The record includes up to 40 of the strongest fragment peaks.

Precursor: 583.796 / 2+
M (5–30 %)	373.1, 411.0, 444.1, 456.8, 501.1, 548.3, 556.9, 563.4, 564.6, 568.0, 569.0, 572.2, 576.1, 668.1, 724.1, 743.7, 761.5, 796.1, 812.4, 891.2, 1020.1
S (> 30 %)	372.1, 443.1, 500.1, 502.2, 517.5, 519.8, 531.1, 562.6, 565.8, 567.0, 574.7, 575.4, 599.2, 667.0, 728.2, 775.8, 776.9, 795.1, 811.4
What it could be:
  AGFYEVGAPQK, 99%
Matched intensity: 52% | Bonds covered: 8 of 10 | Observed mass: 1165.577 Da | Order taken from the database: P9-K11
Identified fragments: {"y3": 372.1, "y3 13C": 373.1, "a4": 411.0, "y4": 443.1, "y4 13C": 444.1, "y5": 500.1, "y5 13C": 501.1, "y9++": 519.8, "y10++": 548.3, "precursor-H2O++": 574.7, "y6": 599.2, "b6": 667.0, "b6 13C": 668.1, "b7": 724.1, "y7": 728.2, "b8": 795.1, "b8 13C": 796.1, "y8": 891.2}

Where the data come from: Cleaved with trypsin. Fragmentation used: CID. Expect fragment mass errors of up to 0.5 m/z.